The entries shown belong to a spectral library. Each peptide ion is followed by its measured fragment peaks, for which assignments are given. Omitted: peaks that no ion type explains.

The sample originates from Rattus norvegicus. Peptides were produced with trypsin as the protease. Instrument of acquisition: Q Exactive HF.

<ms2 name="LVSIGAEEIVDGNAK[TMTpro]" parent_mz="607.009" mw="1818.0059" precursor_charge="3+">
<peak_mz>185.165 213.160 215.103 258.107 258.145 259.092 282.181 300.190 305.214 387.151 451.320 619.374 636.400 676.394 693.421 781.408 791.421 799.419 808.448 890.489 907.516</peak_mz>
<abundance>62 27 7 11 7 15 19 15 19 18 100 7 16 16 30 14 29 20 44 11 19</abundance>
<assignment>"a(2)" "b(2)" "int(VD)" "int(GAE)" "int(SIG)" "int(EE)" "b(3)-H2O" "b(3)" "whole tag" "int(GAEE)" "y(1)" "y(3)-NH3" "y(3)" "y(4)-NH3" "y(4)" "b(8)-H2O" "y(5)-NH3" "b(8)" "y(5)" "y(6)-NH3" "y(6)"</assignment>
</ms2>
Confidence in the match: 0.99